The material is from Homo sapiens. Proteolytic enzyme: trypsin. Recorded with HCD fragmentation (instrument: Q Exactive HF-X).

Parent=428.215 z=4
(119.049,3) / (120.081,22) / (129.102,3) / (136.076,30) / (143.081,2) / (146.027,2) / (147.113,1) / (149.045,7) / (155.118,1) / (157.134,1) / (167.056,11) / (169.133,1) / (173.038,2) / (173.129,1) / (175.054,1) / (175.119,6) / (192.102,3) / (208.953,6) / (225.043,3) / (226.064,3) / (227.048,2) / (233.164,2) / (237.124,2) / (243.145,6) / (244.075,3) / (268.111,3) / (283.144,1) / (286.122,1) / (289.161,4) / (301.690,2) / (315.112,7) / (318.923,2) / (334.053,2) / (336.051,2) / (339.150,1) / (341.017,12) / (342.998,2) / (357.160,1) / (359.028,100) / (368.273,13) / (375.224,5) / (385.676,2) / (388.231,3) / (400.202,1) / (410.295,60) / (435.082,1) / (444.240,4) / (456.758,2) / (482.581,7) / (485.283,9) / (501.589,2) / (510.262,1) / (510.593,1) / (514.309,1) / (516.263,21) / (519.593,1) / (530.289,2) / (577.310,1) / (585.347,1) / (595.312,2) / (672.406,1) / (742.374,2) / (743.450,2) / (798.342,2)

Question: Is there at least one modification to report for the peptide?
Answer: Negative.

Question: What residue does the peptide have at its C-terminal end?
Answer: Arginine [R].

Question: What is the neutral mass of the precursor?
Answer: With 1.00728 as the proton mass, (m/z − 1.00728) × 4 = 1708.831 Da.

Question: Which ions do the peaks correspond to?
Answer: imm Y = 136.08; imm F = 120.08; y12+++ = 516.26; y11+++ = 482.58; y1 = 175.12; y6++ = 375.22; y10+++ = 444.24; y7++ = 456.76; y5++ = 301.69; b6 = 798.34; a2 = 237.12; y8++ = 530.29; y5-NH3 = 585.35; y4-NH3 = 514.31

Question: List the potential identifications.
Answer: YTDRDFYFASIRR (99%)